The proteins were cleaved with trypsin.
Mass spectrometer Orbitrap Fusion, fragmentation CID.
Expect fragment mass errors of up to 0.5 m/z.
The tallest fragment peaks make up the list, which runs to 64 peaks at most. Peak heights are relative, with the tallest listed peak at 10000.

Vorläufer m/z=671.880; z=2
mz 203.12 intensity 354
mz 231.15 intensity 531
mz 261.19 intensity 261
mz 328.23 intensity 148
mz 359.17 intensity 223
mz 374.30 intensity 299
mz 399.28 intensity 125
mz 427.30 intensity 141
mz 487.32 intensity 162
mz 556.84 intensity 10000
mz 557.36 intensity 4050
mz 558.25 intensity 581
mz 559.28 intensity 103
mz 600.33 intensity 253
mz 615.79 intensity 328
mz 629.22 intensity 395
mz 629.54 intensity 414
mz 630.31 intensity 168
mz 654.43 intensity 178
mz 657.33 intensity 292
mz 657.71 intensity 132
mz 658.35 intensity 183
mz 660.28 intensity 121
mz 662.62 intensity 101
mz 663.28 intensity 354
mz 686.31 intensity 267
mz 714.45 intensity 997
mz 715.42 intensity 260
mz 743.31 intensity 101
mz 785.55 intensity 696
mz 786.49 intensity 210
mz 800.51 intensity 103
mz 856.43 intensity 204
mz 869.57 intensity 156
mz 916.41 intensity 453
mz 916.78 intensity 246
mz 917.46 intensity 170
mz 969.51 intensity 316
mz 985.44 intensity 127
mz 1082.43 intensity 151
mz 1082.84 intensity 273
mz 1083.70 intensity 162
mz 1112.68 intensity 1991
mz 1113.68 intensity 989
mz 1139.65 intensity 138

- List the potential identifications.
  MVPVMAGGLLLGGK
Confidence: high

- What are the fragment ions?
  a2 at 203.12, b2 at 231.15, y3 at 261.19, b3 at 328.23, y4 at 374.30, b4 at 427.30, y5 at 487.32, y12(2+) at 556.84, b5 at 558.25, b5 13C at 559.28, y6 at 600.33, b6 at 629.22, y7 at 657.33, b7 at 686.31, y8 at 714.45, y9 at 785.55, y9 13C at 786.49, b9 at 856.43, y10 at 916.41, b10 at 969.51, y12 at 1112.68, y12 13C at 1113.68, b12 at 1139.65

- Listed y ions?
  y3, y4, y5, y6, y7, y8, y9, y10 and y12.

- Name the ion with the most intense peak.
  The ion y12(2+) gives the peak at m/z 556.84; it corresponds to the last 12 residues (PVMAGGLLLGGK), charge 2+.

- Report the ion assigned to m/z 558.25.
  The annotation at m/z 558.25 is b5, which stands for the first 5 residues (MVPVM), charge 1+.